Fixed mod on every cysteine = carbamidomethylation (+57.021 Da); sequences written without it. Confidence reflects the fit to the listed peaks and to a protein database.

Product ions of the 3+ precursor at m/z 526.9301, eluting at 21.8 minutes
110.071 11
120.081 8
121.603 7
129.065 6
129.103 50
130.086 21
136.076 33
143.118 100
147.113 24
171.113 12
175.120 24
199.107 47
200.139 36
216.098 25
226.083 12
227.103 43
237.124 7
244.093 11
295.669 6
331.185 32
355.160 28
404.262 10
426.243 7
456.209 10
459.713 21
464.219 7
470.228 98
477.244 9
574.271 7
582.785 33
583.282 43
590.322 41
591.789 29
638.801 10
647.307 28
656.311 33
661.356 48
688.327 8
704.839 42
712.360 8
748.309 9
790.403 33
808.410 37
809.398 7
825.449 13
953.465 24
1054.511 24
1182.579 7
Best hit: GLPEQTYEAGEKTR
How sure: near certain, 99%
Runners-up: nothing close
Elemental formula: C67H107N19O25
Calculated monoisotopic mass: 1577.7686 Da
Bond coverage: 10 of 13
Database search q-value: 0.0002
Protein: DUF1330 domain-containing protein (FRAAL1385, Q0RQX9)
Location: 40-53
Protein's organism: Frankia alni
Neutral mass: 1577.768 Da
Annotation: 175.12 [y1], 404.26 [y3], 590.32 [y5], 295.67 [y5++], 661.36 [y6], 331.19 [y6++], 790.40 [y7], 953.47 [y8], 477.24 [y8++], 1054.51 [y9], 1182.58 [y10], 591.79 [y10++], 656.31 [y11++], 704.84 [y12++], 470.23 [y12+++], 171.11 [b2], 582.79 [y10-H2O++], 583.28 [y10-NH3++], 647.31 [y11-H2O++], 143.12 [a2], 129.07 [internal AG], 199.11 [internal PE-CO], 227.10 [internal PE], 355.16 [internal PEQ], 456.21 [internal PEQT], 748.31 [internal PEQTYE], 136.08 [Imm-Y]

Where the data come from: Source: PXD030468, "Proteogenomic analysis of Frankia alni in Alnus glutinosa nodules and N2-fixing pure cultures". This sample is of Frankia alni origin. Proteogenomic comparison of the nitrogen-fixing actinobacterium Frankia alni in symbiosis (Alnus glutinosa root nodules, 21 days after inoculation) with nitrogen-replete pure cultures grown on propionate and ammonium. Proteins were quantified by spectral counting to find those more or less abundant in nodules. Sample details: strain: ACN14a. The enzyme used for digestion was trypsin. Which instrument? Q Exactive HF.